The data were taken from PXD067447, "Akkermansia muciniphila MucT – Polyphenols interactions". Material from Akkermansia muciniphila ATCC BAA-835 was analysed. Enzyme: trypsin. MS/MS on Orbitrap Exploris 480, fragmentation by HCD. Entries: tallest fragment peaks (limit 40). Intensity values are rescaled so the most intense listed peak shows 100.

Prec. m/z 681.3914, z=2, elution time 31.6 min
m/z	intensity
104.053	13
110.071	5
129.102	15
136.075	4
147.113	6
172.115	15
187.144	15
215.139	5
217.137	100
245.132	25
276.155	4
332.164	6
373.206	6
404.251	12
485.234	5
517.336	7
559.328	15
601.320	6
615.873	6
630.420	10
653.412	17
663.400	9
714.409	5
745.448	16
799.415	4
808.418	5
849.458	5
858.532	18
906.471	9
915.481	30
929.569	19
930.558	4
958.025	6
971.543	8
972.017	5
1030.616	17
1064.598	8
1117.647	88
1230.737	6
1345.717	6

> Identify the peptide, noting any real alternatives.
MISTALDLLKEK
Estimated probability: 99%

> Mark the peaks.
imm(M) 104.053
y1-H2O 129.102
y1 147.113
a2 217.137
b2 245.132
y2 276.155
b3 332.164
internal ISTA 373.206
y3 404.251
y4 517.336
y10^2 559.328
y11^2 615.873
y5 630.420
y6 745.448
y7 858.532
y8 929.569
y9 1030.616
y10 1117.647
y11 1230.737

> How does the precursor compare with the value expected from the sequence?
Theory gives m/z 681.3891; the error is then +3.4 ppm.

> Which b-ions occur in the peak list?
b2 and b3.